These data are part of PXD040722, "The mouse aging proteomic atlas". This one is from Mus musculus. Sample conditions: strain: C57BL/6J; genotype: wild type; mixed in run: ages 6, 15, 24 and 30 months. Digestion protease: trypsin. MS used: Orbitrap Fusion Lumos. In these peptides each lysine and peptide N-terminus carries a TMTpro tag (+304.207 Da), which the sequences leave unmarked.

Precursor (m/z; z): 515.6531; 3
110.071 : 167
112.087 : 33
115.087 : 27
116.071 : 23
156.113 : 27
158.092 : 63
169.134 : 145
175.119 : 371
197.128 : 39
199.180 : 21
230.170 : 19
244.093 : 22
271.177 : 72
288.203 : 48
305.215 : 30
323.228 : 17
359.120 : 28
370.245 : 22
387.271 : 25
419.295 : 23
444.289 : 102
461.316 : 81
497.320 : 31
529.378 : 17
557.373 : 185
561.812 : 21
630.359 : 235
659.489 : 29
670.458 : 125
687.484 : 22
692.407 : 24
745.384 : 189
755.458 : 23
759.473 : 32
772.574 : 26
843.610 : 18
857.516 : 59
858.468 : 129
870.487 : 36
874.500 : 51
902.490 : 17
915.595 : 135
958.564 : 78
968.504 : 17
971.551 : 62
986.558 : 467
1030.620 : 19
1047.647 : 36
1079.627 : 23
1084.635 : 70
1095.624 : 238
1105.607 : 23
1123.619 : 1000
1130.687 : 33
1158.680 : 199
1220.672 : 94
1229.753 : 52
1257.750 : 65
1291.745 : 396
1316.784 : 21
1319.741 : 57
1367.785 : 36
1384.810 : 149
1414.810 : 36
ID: RLLIDDQVLR
Certainty: 99%
Modifications: only the fixed ones; Formula: C62[13C]7H122N18[15N]2O19; Calculated monoisotopic mass: 1543.9371 Da; Bonds covered: 9 of 9; Taxon: Mus musculus; Observed mass: 1543.937 Da; Peptide ends: one end was not made by the enzyme; Residues whose order the peaks leave open: none
Peak labels: 112.087 (R-NH3 immonium), 158.092 (y1-NH3), 175.119 (y1), 271.177 (y2-NH3), 288.203 (y2), 305.215 (cleaved tag), 359.120 (DDQ internal), 370.245 (y3-NH3), 387.271 (y3), 461.316 (b1), 497.320 (y4-H2O), 557.373 (b2-NH3), 630.359 (y5), 659.489 (a3), 670.458 (b3-NH3), 687.484 (b3), 745.384 (y6), 858.468 (y7), 915.595 (b5), 971.551 (y8), 1030.620 (b6), 1084.635 (y9), 1130.687 (a7), 1158.680 (b7), 1229.753 (a8), 1257.750 (b8)